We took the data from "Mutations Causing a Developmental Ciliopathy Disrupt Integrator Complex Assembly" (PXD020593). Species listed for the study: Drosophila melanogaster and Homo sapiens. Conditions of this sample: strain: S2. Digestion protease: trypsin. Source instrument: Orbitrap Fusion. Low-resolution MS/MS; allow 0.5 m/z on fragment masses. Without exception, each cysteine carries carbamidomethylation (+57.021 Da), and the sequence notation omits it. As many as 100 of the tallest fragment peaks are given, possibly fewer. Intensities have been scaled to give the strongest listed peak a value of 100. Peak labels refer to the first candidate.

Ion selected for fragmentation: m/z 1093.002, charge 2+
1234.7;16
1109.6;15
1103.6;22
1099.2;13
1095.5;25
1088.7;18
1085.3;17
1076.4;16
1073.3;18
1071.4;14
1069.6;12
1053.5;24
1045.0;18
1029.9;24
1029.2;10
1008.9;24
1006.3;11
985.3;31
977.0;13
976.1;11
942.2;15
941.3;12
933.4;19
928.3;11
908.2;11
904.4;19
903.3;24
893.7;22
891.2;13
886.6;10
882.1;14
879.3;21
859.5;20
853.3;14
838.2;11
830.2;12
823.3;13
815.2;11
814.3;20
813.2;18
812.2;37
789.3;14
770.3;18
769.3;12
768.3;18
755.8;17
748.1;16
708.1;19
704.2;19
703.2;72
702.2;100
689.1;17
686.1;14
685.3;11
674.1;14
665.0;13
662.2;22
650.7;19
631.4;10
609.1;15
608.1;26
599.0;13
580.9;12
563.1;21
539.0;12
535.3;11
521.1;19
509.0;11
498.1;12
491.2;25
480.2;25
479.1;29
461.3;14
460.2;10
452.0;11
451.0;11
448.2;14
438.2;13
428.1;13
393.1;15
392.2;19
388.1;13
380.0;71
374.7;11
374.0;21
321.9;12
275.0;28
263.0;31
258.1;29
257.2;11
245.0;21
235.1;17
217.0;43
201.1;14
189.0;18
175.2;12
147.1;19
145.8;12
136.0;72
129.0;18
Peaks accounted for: 147.1 [y1] | 275.0 [y2] | 491.2 [y4] | 702.2 [y6] | 830.2 [y7] | 789.3 [y13++] | 903.3 [y15++] | 985.3 [y16++] | 217.0 [b2] | 380.0 [b3] | 479.1 [b4] | 608.1 [b5] | 129.0 [y1-H2O] | 258.1 [y2-NH3] | 933.4 [b8-H2O] | 189.0 [a2] | 136.0 [imm(Y)]
Sequence: SEYVEVDEFEKQPNSEQK, 99%
Share of listed intensity explained: 30%; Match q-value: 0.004; Protein match: RNA helicase (l(2)37Cb, Q9VIZ3); Protein positions: 163-180; Measured neutral mass: 2183.989 Da